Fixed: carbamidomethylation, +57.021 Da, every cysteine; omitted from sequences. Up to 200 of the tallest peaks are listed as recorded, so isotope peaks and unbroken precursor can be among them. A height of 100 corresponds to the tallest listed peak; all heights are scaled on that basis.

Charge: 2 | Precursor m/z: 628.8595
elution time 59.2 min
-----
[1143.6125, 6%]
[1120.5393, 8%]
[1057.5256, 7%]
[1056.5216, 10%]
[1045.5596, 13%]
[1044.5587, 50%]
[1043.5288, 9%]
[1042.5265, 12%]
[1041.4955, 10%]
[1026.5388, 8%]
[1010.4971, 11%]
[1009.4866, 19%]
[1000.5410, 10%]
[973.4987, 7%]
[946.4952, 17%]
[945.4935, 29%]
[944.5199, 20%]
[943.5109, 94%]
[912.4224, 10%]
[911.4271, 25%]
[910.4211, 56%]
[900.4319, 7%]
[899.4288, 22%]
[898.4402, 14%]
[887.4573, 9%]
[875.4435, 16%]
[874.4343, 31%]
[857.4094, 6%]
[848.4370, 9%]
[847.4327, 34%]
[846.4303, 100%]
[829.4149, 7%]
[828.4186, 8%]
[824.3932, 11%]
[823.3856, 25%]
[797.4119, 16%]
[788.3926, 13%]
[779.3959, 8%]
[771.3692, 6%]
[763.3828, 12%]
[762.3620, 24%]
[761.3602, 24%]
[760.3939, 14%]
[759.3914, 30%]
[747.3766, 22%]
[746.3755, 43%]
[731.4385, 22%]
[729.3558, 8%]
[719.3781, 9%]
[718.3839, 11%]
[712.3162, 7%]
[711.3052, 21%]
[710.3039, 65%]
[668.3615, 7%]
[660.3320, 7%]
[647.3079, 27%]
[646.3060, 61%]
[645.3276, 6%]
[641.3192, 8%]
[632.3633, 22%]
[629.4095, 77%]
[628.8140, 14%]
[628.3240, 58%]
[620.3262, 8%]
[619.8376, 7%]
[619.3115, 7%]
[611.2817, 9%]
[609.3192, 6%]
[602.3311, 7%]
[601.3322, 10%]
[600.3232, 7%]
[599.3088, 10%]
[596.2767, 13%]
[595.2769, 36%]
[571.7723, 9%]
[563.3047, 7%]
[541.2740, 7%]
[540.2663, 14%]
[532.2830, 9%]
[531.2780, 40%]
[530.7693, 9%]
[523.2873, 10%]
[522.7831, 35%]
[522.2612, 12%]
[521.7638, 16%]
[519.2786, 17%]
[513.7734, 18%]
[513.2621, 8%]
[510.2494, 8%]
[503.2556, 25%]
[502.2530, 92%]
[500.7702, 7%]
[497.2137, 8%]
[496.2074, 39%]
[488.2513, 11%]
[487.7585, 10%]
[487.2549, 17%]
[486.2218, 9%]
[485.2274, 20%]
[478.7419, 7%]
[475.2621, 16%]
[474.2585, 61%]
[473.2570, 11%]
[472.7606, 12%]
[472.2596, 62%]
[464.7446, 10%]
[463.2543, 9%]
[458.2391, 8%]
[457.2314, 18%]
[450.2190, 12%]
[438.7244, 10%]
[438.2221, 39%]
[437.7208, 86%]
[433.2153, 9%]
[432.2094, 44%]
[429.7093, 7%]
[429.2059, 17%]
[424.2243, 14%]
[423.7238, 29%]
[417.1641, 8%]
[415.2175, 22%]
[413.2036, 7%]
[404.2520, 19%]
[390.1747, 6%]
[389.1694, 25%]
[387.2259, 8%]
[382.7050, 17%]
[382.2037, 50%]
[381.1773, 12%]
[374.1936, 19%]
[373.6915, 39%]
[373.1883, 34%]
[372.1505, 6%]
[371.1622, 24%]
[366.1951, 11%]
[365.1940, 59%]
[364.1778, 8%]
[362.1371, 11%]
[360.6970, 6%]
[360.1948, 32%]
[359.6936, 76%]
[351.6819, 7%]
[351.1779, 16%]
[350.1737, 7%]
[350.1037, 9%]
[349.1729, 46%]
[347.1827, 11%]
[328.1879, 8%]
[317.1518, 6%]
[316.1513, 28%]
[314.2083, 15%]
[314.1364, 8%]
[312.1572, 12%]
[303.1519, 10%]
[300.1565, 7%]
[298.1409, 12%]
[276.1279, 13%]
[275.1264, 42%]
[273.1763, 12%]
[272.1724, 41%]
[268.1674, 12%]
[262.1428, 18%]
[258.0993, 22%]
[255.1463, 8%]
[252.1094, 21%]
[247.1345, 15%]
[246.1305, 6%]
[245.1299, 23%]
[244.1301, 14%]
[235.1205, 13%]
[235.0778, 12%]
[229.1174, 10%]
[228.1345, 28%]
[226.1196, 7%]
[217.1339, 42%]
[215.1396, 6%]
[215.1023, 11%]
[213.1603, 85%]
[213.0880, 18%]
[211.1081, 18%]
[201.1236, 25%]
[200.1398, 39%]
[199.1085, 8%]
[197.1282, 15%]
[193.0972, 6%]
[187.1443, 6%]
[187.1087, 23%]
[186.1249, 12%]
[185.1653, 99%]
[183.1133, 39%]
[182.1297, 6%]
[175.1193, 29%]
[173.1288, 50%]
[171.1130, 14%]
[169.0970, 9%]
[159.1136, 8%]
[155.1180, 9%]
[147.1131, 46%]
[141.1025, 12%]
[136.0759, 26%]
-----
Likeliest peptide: LVTPDVLDKEK
Match probability: 99%
Runners-up: none
Chemical formula: C56H97N13O19 | Monoisotopic mass: 1255.7024 Da | Share of listed intensity explained: 21% | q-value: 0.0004 | From protein: Zinc-containing alcohol dehydrogenase (732960, Q1HPY0) | Observed mass: 1255.704 Da | Residues the ladder does not order: L1-V2, P4-D5, K9-E10
Fragment ions: 185.1653 a2, 943.5109 y8, 502.2530 y4-NH3, 213.1603 b2, 472.2596 y8++, 1044.5587 y9, 147.1131 y1, 522.7831 y9++, 503.2556 y4-NH3 13C, 415.2175 y7-NH3++, 632.3633 y5, 731.4385 y6, 944.5199 y8 13C, 404.2520 y3, 513.7734 y9-H2O++, 519.2786 y4, 314.2083 b3, 540.2663 PDVLD internal, 1045.5596 y9 13C, 312.1572 PDV internal, 472.7606 y8++ 13C, 523.2873 y9++ 13C, 463.2543 y8-H2O++, 328.1879 DVL internal, 387.2259 y3-NH3, 314.1364 TPD internal, 413.2036 VTPD internal, 668.3615 PDVLDK internal, 541.2740 PDVLD internal 13C
Likely interfering peptide: LNHHPFQVSIDVM(ox)SDK (3+, m/z 628.31): 228.1345 b2, 262.1428 y2, 349.1729 y3, 365.1940 b3, 496.2074 y4, 595.2769 y5, 599.3088 b5, 710.3039 y6, 746.3755 b6, 823.3856 y7, 874.4343 b7, 910.4211 y8, 973.4987 b8, 1009.4866 y9

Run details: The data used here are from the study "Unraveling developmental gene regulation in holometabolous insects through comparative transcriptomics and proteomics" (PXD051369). The sample was taken from Bombyx mori. Recorded for this sample: material: whole animal; time: pupa, day 3 post-pupation; stage: pupa. Digestion was done with trypsin. The instrument in this experiment was Orbitrap Exploris 480; ions were fragmented by HCD.